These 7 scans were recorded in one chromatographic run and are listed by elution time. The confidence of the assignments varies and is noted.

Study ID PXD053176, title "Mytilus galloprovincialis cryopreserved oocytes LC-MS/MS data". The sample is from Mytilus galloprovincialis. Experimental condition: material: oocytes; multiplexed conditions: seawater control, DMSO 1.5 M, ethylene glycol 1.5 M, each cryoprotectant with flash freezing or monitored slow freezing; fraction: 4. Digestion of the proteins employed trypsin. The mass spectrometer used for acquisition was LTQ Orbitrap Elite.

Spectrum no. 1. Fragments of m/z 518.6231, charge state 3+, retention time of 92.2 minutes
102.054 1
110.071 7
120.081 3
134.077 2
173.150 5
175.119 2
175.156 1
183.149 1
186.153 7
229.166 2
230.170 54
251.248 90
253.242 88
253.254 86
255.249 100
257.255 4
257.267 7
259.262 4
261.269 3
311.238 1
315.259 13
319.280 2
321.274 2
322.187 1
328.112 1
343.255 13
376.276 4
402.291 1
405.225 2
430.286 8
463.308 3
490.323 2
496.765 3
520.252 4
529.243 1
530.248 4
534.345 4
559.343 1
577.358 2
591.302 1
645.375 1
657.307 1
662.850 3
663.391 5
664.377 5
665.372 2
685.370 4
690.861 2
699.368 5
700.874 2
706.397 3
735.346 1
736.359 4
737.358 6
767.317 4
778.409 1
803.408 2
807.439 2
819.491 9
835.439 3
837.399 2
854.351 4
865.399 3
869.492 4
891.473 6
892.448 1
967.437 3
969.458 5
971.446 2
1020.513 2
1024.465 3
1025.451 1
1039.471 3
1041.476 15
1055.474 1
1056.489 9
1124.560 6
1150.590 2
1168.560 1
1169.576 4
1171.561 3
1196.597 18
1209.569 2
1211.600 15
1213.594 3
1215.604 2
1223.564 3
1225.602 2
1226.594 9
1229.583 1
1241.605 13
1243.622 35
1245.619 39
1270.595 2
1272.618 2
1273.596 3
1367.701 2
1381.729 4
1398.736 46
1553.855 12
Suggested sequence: unknown

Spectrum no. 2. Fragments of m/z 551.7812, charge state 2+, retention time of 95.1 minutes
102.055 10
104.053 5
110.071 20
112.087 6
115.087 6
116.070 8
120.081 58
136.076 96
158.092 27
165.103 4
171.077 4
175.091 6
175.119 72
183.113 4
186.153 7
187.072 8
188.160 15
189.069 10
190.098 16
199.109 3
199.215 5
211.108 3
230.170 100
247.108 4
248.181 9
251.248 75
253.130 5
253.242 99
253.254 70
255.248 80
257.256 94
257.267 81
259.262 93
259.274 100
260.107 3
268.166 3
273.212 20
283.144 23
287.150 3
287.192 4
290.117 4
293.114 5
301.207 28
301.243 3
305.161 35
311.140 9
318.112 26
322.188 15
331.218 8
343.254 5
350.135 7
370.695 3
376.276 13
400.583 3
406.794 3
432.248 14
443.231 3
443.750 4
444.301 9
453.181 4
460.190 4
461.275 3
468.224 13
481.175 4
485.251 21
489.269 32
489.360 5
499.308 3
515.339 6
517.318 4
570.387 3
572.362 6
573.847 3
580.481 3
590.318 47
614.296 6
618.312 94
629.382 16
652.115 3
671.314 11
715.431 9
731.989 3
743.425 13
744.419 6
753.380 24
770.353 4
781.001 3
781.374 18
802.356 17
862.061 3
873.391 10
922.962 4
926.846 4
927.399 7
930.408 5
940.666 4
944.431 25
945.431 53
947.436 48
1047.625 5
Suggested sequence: (+229.16)-AMGEYFR
Confidence: firm
Formula: C47[13C]4H76N11[15N]O13S | Protein: ATP synthase subunit alpha (MGAL_10B056553, A0A8B6CRC1)
Annotated peaks:
m/z 102.06: imm. E
m/z 104.05: imm. M
m/z 112.09: imm. R-NH3
m/z 120.08: imm. F
m/z 136.08: imm. Y
m/z 158.09: y1-NH3
m/z 175.12: y1
m/z 230.17: tag ion
m/z 273.21: a1
m/z 301.21: b1
m/z 305.16: y2-NH3
m/z 318.11: internal MGE
m/z 322.19: y2
m/z 350.14: internal GEY
m/z 432.25: b2
m/z 461.28: a3
m/z 468.22: y3-NH3
m/z 481.18: internal MGEY
m/z 485.25: y3
m/z 489.27: b3
m/z 590.32: a4
m/z 614.30: y4
m/z 618.31: b4
m/z 671.31: y5
m/z 753.38: a5
m/z 781.37: b5
m/z 802.36: y6

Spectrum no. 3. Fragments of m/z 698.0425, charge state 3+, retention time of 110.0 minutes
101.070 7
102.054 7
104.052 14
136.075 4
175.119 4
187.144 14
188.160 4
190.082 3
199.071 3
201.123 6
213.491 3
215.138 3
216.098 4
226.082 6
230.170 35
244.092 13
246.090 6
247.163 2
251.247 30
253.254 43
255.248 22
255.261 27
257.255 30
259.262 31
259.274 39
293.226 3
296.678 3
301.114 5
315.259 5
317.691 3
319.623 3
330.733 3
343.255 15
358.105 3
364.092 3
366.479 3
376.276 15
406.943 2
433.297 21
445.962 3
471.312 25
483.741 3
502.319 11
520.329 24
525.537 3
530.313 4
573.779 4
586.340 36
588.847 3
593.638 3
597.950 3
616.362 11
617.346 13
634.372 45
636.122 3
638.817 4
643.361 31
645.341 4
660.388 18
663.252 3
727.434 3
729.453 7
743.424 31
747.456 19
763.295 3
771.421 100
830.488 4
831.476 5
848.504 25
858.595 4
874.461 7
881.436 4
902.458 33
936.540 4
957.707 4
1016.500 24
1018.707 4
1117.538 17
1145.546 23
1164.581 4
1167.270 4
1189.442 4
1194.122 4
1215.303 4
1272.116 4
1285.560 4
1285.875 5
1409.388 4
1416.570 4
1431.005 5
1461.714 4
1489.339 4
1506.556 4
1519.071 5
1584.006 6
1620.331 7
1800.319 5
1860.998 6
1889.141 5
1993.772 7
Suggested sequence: (+229.16)-LQN(+0.98)GQMNEVTLNSGK(+229.16)
Confidence: firm
Formula: C82[13C]8H152N22[15N]2O30S | Protein: Hemicentin (MGAL_10B047027, A0A8B6FU41)
Annotated peaks:
m/z 101.07: imm. Q
m/z 102.05: imm. E
m/z 104.05: imm. M
m/z 187.14: internal TL-CO
m/z 201.12: internal VT
m/z 215.14: internal TL
m/z 216.10: internal QN(+0.98)-CO
m/z 230.17: tag ion
m/z 244.09: internal QN(+0.98)
m/z 246.09: internal MN
m/z 301.11: internal QN(+0.98)G
m/z 315.26: a1
m/z 317.69: y4++
m/z 343.26: b1
m/z 376.28: y1
m/z 433.30: y2
m/z 471.31: b2
m/z 502.32: y3-H2O
m/z 520.33: y3
m/z 586.34: b3
m/z 616.36: y4-H2O
m/z 617.35: y4-NH3
m/z 634.37: y4
m/z 643.36: b4
m/z 729.45: y5-H2O
m/z 743.42: a5
m/z 747.46: y5
m/z 771.42: b5
m/z 830.49: y6-H2O
m/z 831.48: y6-NH3
m/z 848.50: y6
m/z 874.46: a6
m/z 902.46: b6
m/z 1016.50: b7
m/z 1145.55: b8

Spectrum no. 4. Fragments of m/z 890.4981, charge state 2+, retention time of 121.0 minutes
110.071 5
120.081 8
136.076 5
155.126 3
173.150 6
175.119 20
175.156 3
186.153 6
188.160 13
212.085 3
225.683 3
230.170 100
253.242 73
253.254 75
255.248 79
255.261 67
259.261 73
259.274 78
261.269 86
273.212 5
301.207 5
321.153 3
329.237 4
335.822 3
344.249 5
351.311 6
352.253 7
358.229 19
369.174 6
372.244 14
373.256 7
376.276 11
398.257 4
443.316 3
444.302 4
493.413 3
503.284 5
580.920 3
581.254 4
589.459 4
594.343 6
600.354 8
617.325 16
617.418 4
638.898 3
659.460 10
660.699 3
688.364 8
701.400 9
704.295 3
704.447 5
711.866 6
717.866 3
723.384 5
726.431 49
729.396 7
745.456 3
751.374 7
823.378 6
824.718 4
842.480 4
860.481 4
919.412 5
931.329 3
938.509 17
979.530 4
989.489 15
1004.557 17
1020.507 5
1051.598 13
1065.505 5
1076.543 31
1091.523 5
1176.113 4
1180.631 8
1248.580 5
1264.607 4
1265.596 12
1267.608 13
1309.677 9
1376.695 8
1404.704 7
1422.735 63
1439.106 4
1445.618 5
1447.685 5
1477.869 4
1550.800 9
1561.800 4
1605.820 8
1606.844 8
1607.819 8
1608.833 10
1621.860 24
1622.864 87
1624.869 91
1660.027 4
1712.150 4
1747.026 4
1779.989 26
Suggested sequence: (+229.16)-QLEEIPDSLQK(+229.16) and a sodium ion in place of a proton (+21.982 Da), position not fixed by the fragments
Confidence: tentative
Annotated peaks:
m/z 230.17: tag ion
m/z 358.23: b1
m/z 376.28: y1
m/z 443.32: a2
m/z 600.35: b3
m/z 617.42: y3
m/z 701.40: a4
m/z 704.45: y4
m/z 729.40: b4
m/z 842.48: b5
m/z 938.51: y6
m/z 1051.60: y7
m/z 1076.54: b7
m/z 1180.63: y8
m/z 1309.68: y9
m/z 1404.70: b10
m/z 1779.99: precursor

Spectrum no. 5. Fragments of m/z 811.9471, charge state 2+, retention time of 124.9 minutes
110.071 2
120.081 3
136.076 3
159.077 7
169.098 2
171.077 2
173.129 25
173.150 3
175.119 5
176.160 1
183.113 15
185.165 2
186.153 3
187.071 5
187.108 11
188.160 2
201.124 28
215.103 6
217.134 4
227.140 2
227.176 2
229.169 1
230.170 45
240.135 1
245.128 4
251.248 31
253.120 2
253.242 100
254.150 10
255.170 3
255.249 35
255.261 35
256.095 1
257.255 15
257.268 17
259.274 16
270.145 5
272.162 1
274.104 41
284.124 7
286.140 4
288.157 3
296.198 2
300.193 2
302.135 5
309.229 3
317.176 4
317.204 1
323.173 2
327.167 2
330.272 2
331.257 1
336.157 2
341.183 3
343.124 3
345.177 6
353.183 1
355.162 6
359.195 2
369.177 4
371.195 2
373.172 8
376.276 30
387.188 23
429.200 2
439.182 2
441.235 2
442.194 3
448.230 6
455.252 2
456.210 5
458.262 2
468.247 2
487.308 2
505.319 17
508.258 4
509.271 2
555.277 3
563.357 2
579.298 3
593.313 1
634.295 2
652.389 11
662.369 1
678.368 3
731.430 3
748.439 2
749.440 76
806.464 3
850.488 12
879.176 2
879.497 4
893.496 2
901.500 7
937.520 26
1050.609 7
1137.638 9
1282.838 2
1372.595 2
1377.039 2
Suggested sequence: LSADVSISTPFEK(+229.16)
Confidence: firm
Formula: C70[13C]4H120N15[15N]O24 | Protein: VWFD domain-containing protein (MGAL_10B042482, A0A8B6HNU7)
Annotated peaks:
m/z 120.08: imm. F
m/z 173.13: a2
m/z 183.11: b2-H2O
m/z 201.12: b2
m/z 230.17: tag ion
m/z 254.15: b3-H2O
m/z 256.10: internal SAD-H2O
m/z 270.15: internal SIS-H2O
m/z 272.16: b3
m/z 274.10: internal SAD
m/z 284.12: internal DVS-H2O
m/z 286.14: internal ADV
m/z 288.16: internal SIS
m/z 300.19: internal VSI
m/z 302.14: internal DVS
m/z 359.20: a4
m/z 369.18: b4-H2O
m/z 373.17: internal SADV
m/z 376.28: y1
m/z 387.19: b4
m/z 468.25: b5-H2O
m/z 487.31: y2-H2O
m/z 505.32: y2
m/z 555.28: b6-H2O
m/z 652.39: y3
m/z 731.43: y4-H2O
m/z 749.44: y4
m/z 850.49: y5
m/z 937.52: y6
m/z 1050.61: y7
m/z 1137.64: y8

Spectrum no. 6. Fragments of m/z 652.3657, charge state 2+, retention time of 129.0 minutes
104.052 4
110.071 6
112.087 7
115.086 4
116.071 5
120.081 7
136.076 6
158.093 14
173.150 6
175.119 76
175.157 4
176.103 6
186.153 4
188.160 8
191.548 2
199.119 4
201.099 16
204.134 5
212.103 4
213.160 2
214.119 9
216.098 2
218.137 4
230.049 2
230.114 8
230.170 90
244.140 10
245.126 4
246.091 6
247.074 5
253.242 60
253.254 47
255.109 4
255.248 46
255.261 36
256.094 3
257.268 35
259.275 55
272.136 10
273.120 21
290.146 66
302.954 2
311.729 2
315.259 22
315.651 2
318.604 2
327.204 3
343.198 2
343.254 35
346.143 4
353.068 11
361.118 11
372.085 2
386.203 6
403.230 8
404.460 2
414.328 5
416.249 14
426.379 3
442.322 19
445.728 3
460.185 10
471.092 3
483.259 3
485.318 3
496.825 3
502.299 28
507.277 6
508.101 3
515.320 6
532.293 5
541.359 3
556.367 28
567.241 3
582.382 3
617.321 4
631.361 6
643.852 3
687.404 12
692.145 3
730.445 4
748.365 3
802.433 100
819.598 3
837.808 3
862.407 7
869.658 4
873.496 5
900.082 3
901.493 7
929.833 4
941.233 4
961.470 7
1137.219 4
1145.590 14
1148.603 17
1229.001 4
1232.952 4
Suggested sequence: (+229.16)-LVNMDVLN(+0.98)R
Confidence: firm
Formula: C53[13C]4H99N14[15N]O17S | Protein: Vitellogenin (MGAL_10B083961, A0A8B6F3S5)
Annotated peaks:
m/z 104.05: imm. M
m/z 112.09: imm. R-NH3
m/z 158.09: y1-NH3
m/z 175.12: y1
m/z 230.17: tag ion
m/z 272.14: y2-H2O
m/z 273.12: y2-NH3
m/z 290.15: y2
m/z 315.26: a1
m/z 343.25: b1
m/z 346.14: internal MDV
m/z 361.12: internal NMD
m/z 386.20: y3-NH3
m/z 403.23: y3
m/z 414.33: a2
m/z 442.32: b2
m/z 460.19: internal VNMD
m/z 502.30: y4
m/z 556.37: b3
m/z 617.32: y5
m/z 643.85: precursor-NH3++
m/z 687.40: b4
m/z 748.37: y6
m/z 802.43: b5
m/z 862.41: y7
m/z 901.49: b6
m/z 961.47: y8

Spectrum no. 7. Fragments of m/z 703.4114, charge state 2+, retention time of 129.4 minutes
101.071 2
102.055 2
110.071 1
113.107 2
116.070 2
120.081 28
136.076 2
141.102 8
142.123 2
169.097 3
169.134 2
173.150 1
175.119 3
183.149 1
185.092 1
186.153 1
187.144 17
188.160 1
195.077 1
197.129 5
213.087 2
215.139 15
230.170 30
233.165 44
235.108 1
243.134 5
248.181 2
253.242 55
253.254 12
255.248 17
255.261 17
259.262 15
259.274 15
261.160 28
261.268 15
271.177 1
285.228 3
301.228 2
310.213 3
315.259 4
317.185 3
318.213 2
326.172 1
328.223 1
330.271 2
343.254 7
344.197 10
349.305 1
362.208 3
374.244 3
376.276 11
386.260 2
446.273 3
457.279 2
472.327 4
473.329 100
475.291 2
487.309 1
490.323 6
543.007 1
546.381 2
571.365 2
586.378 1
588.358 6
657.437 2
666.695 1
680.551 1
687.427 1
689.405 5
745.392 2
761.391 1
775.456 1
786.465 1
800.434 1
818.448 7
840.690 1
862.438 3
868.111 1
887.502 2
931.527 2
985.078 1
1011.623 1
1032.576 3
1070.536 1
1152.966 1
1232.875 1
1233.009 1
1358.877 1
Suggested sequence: LFLTLETDPK(+229.16)
Confidence: firm
Formula: C63[13C]4H109N12[15N]O19 | Protein: Oligomycin sensitivity conferral protein (MGAL_10B052237, A0A8B6F8A8)
Annotated peaks:
m/z 102.06: imm. E
m/z 120.08: imm. F
m/z 185.09: internal DP-CO
m/z 187.14: internal LT-CO
m/z 197.13: internal LT-H2O
m/z 213.09: internal DP
m/z 215.14: internal LT
m/z 230.17: tag ion
m/z 233.17: a2
m/z 243.13: internal LE
m/z 261.16: b2
m/z 310.21: internal LTL-H2O
m/z 328.22: internal LTL
m/z 344.20: internal FLT-H2O
m/z 362.21: internal FLT
m/z 374.24: b3
m/z 376.28: y1
m/z 457.28: b4-H2O
m/z 473.33: y2
m/z 475.29: b4
m/z 588.36: y3
m/z 689.41: y4
m/z 800.43: y5-H2O
m/z 818.45: y5
m/z 931.53: y6
m/z 1032.58: y7